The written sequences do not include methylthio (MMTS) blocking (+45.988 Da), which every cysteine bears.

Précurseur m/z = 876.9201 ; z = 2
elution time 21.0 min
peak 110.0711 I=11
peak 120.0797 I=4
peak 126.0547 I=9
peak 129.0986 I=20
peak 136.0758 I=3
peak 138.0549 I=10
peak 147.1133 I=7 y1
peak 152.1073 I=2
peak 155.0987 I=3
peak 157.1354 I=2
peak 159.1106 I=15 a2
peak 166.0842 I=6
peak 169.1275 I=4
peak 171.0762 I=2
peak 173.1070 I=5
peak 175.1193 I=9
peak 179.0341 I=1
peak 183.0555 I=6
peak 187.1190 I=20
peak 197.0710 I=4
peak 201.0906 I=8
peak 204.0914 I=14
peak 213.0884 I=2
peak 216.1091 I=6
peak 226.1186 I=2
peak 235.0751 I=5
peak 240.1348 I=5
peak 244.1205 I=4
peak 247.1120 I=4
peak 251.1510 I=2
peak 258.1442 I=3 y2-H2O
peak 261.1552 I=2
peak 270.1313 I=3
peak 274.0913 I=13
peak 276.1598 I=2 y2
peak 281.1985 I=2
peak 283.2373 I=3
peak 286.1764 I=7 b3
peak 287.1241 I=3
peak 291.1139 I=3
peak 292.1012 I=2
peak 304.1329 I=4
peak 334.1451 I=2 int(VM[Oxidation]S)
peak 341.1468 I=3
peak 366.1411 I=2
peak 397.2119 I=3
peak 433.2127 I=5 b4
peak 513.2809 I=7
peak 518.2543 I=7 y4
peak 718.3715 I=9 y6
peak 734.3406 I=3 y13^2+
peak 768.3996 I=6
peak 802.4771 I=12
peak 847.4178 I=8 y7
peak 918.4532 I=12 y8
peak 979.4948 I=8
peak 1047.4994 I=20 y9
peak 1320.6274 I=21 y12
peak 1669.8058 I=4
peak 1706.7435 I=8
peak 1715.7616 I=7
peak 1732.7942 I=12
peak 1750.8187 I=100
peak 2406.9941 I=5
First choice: SVVM[Oxidation]SSVEAESLNQEK
Conf.: 99%
Modified residues: oxidation on M4 | Elemental formula: C71H121N19O30S | Calculated mass: 1751.8247 Da | Mass error: +0.5 ppm | Explained intensity: 24% | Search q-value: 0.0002 | Protein match: Agouti-signaling protein 2b (AGRP, A0AAD8GD40) | Protein positions: 37-52 | Neutral mass: 1751.826 Da | Stretches of unproven order: S1-V3, S5-V7, S11-L12, N13-Q14

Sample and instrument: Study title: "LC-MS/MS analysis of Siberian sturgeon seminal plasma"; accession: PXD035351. The origin of the sample is Acipenser baerii. Experimental condition: material: seminal plasma; treatment: LH-RH injection. The digestion used trypsin. Instrument used: Orbitrap Exploris 480.